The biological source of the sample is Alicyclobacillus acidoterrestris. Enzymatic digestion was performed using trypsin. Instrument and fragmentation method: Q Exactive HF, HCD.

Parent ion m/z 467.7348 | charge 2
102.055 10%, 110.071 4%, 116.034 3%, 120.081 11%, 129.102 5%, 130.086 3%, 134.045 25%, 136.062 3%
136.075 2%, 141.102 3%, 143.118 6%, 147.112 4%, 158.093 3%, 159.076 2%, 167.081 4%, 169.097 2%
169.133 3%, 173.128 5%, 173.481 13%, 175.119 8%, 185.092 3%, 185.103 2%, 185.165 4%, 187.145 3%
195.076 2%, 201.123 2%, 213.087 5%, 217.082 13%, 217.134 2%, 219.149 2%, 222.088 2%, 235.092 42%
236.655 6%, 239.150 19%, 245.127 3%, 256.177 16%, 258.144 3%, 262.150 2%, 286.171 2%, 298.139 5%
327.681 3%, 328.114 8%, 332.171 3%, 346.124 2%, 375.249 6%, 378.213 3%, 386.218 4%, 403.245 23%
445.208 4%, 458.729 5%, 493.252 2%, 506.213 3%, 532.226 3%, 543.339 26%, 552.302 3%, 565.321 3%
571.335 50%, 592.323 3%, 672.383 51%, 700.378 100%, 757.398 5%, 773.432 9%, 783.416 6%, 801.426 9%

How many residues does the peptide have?
A total of 8 residues.

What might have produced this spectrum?
VRFPAETD (95%)

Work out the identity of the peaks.
102.055 (imm(E)) | 116.034 (y1-H2O) | 120.081 (imm(F)) | 134.045 (y1) | 141.102 (internal-PA-CO) | 169.097 (internal-PA) | 217.082 (y2-H2O) | 217.134 (internal-FP-CO) | 235.092 (y2) | 239.150 (b2-NH3) | 245.127 (internal-FP) | 256.177 (b2) | 286.171 (b5^2) | 298.139 (internal-PAE) | 346.124 (y3-H2O) | 375.249 (a3) | 386.218 (b3-NH3) | 403.245 (b3) | 445.208 (internal-FPAE) | 458.729 (precursor-H2O^2) | 532.226 (y5) | 543.339 (a5) | 571.335 (b5) | 672.383 (a6) | 700.378 (b6) | 773.432 (a7) | 783.416 (b7-H2O) | 801.426 (b7)

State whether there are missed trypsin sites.
The count is 1, after R2.

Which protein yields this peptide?
histidine kinase (K1I37_00925, T0CDJ8), residues 427 to 434.